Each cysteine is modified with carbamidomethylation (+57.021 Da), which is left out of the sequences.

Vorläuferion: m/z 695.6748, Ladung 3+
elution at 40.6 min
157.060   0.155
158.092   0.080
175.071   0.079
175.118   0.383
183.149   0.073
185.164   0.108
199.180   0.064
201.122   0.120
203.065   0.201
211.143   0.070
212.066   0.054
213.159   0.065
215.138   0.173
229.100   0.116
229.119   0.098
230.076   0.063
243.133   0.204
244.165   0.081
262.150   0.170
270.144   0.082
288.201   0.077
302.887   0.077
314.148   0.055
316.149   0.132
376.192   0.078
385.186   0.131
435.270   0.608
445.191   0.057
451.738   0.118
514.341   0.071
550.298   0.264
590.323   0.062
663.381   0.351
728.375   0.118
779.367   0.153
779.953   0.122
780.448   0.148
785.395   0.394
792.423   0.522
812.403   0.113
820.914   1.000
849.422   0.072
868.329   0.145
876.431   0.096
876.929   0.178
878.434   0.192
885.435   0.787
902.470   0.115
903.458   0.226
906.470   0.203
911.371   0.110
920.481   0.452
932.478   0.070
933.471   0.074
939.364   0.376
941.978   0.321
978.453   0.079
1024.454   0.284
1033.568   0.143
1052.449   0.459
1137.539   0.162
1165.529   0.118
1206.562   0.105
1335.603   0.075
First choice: SDLEANSEALIQEIDFLR plus a sodium ion in place of a proton (+21.982 Da), site not determined
Assignment confidence: 90%
Peak labels:
175.118,y1
288.201,y2
435.270,y3
550.298,y4
663.381,y5
792.423,y6
920.481,y7
1033.568,y8
728.375,y12^2
785.395,y13^2
820.914,y14^2
885.435,y15^2
941.978,y16^2
203.065,b2
316.149,b3
445.191,b4
868.329,b8
939.364,b9
1052.449,b10
1165.529,b11
158.092,y1-NH3
902.470,y7-H2O
903.458,y7-NH3
451.738,y7-H2O^2
812.403,y14-NH3^2
876.431,y15-H2O^2
876.929,y15-NH3^2
933.471,y16-NH3^2
175.071,a2
911.371,a9
1024.454,a10
1137.539,a11
201.122,int DL-CO
215.138,int LE-CO
229.119,int DL
243.133,int LE

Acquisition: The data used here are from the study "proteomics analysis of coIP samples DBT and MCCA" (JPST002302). The biological source of the sample is Mus musculus. Sample details: genotype: wild type; treatment: anti-MCCA antibody pull-down. The sample was digested using trypsin. Instrument: Q Exactive, HCD.